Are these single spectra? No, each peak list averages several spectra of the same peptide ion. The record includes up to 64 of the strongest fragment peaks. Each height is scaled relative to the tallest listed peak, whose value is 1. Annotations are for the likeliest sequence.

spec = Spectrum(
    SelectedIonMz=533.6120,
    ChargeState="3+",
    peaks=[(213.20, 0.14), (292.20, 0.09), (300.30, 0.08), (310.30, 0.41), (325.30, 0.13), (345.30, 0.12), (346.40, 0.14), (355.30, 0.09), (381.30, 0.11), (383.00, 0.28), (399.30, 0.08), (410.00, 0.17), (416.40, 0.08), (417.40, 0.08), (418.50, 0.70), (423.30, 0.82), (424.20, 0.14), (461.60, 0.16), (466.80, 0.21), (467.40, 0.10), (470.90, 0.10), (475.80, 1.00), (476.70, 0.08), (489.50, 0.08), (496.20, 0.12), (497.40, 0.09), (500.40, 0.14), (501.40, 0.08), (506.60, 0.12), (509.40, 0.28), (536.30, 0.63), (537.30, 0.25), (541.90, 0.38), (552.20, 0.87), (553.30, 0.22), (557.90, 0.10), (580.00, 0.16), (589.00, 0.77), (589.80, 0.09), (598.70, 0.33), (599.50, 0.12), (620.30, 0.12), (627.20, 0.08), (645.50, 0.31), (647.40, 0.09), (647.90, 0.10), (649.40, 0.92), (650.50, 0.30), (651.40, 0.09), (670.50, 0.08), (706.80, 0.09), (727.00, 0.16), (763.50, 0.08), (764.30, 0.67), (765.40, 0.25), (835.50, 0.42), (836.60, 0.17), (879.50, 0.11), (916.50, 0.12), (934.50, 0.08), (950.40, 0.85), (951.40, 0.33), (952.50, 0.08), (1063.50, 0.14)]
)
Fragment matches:
y2-18 292.20
y2 310.30
b6(2+) or y5(2+) 325.30
b7(2+) 383.00
y6(2+) 418.50
y3 423.30
y3 M+1 424.20
b8-18(2+) or y7-18(2+) 466.80
y7(2+) or b8(2+) 475.80
y4 536.30
y4 M+1 537.30
b5 552.20
b5 M+1 553.30
b10-18(2+) or y9-18(2+) 580.00
y9(2+) or b10(2+) 589.00
b11(2+) 645.50
y5 649.40
y5 M+1 650.50
y11(2+) 706.80
b12(2+) 727.00
b7 764.30
b7 M+1 765.40
y6 835.50
y6 M+1 836.60
b8 950.40
b8 M+1 951.40
b9 1063.50
Peptide: DAHVEPDWILIYK
Confidence: confident, 99%
Other candidates: none in contention
Mods: none
Molecular formula: C76H111N17O21
Monoisotopic mass: 1597.8140 Da
Protein's organism: Escherichia coli
Residues whose order the peaks leave open: D1-A2, H3-E5, P6-D7

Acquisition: Species sampled: Escherichia coli. The data were collected using CID fragmentation. The fragment scans are low resolution (about ±0.5 m/z).